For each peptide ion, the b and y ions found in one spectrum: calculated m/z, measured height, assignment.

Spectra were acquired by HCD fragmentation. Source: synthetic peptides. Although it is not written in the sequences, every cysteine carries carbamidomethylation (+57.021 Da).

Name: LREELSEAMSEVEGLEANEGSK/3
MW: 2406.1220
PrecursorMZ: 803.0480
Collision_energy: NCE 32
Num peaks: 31
147.113 14 y1
234.145 8 y2
291.166 24 y3
420.209 23 y4
429.222 6 b7^2+
464.740 15 b8^2+
528.278 9 b4
530.261 6 b9^2+
534.252 29 y5
573.777 10 b10^2+
605.289 54 y6
638.298 9 b11^2+
641.362 18 b5
687.832 3 b12^2+
728.394 9 b6
734.332 55 y7
780.864 3 b14^2+
847.416 21 y8
857.436 42 b7
904.437 100 y9
928.473 69 b8
1033.480 73 y10
1059.514 42 b9
1132.548 26 y11
1146.546 16 b10
1261.591 6 y12
1275.589 60 b11
1348.623 9 y13
1374.657 9 b12
1503.700 4 b13
1560.721 7 b14

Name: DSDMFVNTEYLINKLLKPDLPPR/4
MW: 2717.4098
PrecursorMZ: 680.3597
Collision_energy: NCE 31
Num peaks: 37
175.119 2 y1
203.066 30 b2
318.093 100 b3
347.698 17 y6^2+
369.224 11 y3
411.745 10 y7^2+
449.134 17 b4
468.287 2 y8^2+
482.309 39 y4
524.829 2 y9^2+
560.678 5 y14^3+
588.877 3 y10^2+
596.202 10 b5
597.336 3 y5
603.693 2 y15^3+
637.375 14 y16^3+
645.898 10 y11^2+
675.389 47 y17^3+
694.388 57 y6
695.271 2 b6
702.440 19 y12^2+
708.412 51 y18^3+
757.435 47 y19^3+
758.982 17 y13^2+
801.115 11 y20^3+
822.483 10 y7
839.458 10 y21^3+
840.514 32 y14^2+
905.035 24 y15^2+
935.567 7 y8
955.559 24 y16^2+
1012.581 37 y17^2+
1048.651 4 y9
1062.115 12 y18^2+
1135.649 5 y19^2+
1290.789 3 y11
1403.873 1 y12

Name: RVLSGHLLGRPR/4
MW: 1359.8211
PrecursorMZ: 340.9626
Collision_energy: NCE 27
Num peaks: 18
175.119 21 y1
256.177 35 b2
272.172 9 y2
283.512 34 y7^3+
299.693 44 y5^2+
302.519 13 y8^3+
325.690 12 b6^2+
331.530 8 y9^3+
356.235 100 y6^2+
369.261 20 b3
382.232 4 b7^2+
424.764 28 y7^2+
453.275 29 y8^2+
456.293 8 b4
496.791 30 y9^2+
513.314 64 b5
598.378 6 y5
650.373 7 b6

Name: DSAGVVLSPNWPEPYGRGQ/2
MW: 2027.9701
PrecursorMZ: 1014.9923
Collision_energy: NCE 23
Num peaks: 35
147.076 2 y1
203.066 1 b2
204.098 1 y2
274.103 2 b3
331.125 34 b4
360.199 4 y3
417.220 30 y4
430.193 77 b5
529.262 69 b6
580.284 4 y5
642.346 58 b7
650.807 18 y11^2+
677.337 61 y6
694.323 15 y12^2+
729.378 62 b8
750.865 8 y13^2+
800.399 21 y14^2+
806.379 6 y7
826.430 1 b9
849.934 5 y15^2+
878.444 6 y16^2+
903.432 100 y8
913.447 5 b17^2+
913.963 6 y17^2+
940.473 6 b10
941.958 3 b18^2+
957.479 2 y18^2+
1089.511 16 y9
1126.553 26 b11
1203.554 4 y10
1300.607 93 y11
1352.648 5 b13
1387.639 52 y12
1500.723 13 y13
1599.791 3 y14

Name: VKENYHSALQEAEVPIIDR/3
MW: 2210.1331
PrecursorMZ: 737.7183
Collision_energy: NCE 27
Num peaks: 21
175.119 13 y1
228.171 8 b2
307.187 18 y5^2+
465.227 9 b8^2+
516.314 7 y4
585.799 7 b10^2+
613.367 100 y5
650.320 27 b11^2+
685.839 28 b12^2+
712.435 20 y6
750.360 49 b13^2+
771.378 8 b6
799.894 23 b14^2+
841.478 26 y7
912.515 25 y8
929.448 7 b8
992.492 15 y17^2+
1041.557 26 y9
1042.532 17 b9
1169.616 11 y10
1170.590 13 b10

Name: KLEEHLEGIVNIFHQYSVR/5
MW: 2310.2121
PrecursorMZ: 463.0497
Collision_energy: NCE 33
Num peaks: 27
175.119 18 y1
242.186 2 b2
274.187 5 y2
319.169 7 b5^2+
361.219 10 y3
371.229 1 b3
375.711 7 b6^2+
395.204 34 y6^2+
440.232 11 b7^2+
468.738 100 y7^2+
468.743 100 b8^2+
500.271 2 b4
508.280 1 b13^3+
524.283 18 y4
525.280 41 y8^2+
525.285 41 b9^2+
574.819 7 b10^2+
582.301 21 y9^2+
631.836 5 y10^2+
631.841 5 b11^2+
637.330 16 b5
652.341 33 y5
750.414 4 b6
789.400 18 y6
936.469 21 y7
936.479 21 b8
1049.563 4 b9

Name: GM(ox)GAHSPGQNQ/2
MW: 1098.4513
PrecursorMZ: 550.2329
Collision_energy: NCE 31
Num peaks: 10
147.076 92 y1
205.064 38 b2
261.119 59 y2
420.177 22 b9^2+
470.182 22 b5
543.252 33 y5
557.214 57 b6
711.288 20 b8
839.346 100 b9
953.389 42 b10

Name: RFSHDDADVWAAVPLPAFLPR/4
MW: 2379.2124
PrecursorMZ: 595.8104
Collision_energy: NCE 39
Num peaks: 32
175.119 4 y1
272.172 12 y2
304.177 1 b2
322.151 1 b5^2+
350.711 26 y6^2+
379.664 6 b6^2+
385.256 6 y3
391.209 1 b3
407.253 1 y7^2+
410.516 2 b10^3+
415.183 7 b7^2+
472.696 100 b8^2+
522.231 42 b9^2+
528.268 3 b4
532.324 22 y4
603.361 22 y5
615.270 32 b10^2+
643.295 6 b5
650.789 73 b11^2+
686.307 15 b12^2+
700.414 88 y6
758.322 6 b6
813.498 6 y7
829.359 2 b7
910.551 64 y8
944.386 30 b8
1009.619 1 y9
1043.454 40 b9
1080.656 1 y10
1229.533 2 b10
1300.571 1 b11
1371.608 2 b12

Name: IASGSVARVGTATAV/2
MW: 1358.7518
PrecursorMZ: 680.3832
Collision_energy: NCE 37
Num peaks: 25
118.086 23 y1
185.128 100 b2
189.123 38 y2
272.160 18 b3
290.171 5 y3
329.182 5 b4
416.214 2 b5
500.283 3 b11^2+
586.320 3 b7
586.325 3 b13^2+
618.346 2 y7
742.421 17 b8
774.447 11 y8
841.489 3 b9
845.484 50 y9
898.510 6 b10
944.552 32 y10
999.558 8 b11
1031.584 33 y11
1070.595 16 b12
1088.606 40 y12
1171.643 9 b13
1175.638 97 y13
1242.680 4 b14
1246.675 45 y14

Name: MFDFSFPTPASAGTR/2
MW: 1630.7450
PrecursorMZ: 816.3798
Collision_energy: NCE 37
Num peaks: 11
175.119 20 y1
279.116 11 b2
330.177 2 y7^2+
394.143 23 b3
659.347 21 y7
760.395 9 y8
857.448 100 y9
1004.516 23 y10
1091.548 17 y11
1238.616 4 y12
1353.643 7 y13